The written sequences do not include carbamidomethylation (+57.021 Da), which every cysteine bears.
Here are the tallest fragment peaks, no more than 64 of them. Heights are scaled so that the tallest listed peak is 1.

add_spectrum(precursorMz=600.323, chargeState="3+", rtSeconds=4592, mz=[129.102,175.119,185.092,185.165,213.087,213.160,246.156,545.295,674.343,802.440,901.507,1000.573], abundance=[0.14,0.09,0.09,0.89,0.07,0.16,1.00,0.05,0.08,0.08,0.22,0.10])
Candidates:
  VIDPSTGEVVKEIADAR (confidence 0.99)
Calculated mass: 1797.9472 Da
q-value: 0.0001
Observed mass: 1797.947 Da
Stretches of unproven order: V1-I2, D3-E8, I13-D15
Peak identities: 175.12 -> y1 | 185.09 -> int. PS | 185.17 -> a2 | 213.09 -> int. DP | 213.16 -> b2 | 246.16 -> y2 | 545.30 -> y5 | 674.34 -> y6 | 802.44 -> y7 | 901.51 -> y8 | 1000.57 -> y9

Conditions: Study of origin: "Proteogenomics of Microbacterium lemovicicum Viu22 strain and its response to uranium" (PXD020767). Origin (species): Microbacterium sp. LEw-1055. Sample details: strain: Viu22. The proteins had been digested by trypsin. Instrument = Q Exactive HF.